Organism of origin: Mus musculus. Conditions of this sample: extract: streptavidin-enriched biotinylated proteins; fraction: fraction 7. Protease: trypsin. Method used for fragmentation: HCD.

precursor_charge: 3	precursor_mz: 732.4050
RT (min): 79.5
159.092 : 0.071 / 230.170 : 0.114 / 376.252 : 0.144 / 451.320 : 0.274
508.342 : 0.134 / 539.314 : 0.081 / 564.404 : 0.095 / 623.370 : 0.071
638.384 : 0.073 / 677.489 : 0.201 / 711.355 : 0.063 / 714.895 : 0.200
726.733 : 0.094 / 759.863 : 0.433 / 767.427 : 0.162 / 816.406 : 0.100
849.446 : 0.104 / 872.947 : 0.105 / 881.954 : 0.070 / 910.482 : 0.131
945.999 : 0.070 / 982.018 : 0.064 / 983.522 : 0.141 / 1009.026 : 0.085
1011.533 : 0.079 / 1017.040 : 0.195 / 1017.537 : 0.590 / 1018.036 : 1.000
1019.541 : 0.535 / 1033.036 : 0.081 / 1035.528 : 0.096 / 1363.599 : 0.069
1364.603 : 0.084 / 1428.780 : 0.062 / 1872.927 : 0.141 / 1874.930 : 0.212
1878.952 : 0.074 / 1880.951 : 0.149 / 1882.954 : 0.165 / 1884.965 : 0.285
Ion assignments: {"451.32": "y(1)+ +K(tmtpro)", "564.40": "y(2)+ +I", "677.49": "y(3)+ +L", "1428.78": "y(10)+", "714.90": "y(10)++", "910.48": "y(13)++ +YVE", "376.25": "b(1)+ +(tmtpro)-A", "539.31": "b(2)+ +Y", "638.38": "b(3)+ +V", "767.43": "b(4)+ +E", "726.73": "precursor-NH3+++"}
Possible sequences:
- (tmtpro)-AYVEANQMLGDLIK(tmtpro) + a sodium ion in place of a proton (+21.982 Da) (site open) (prob. 0.90)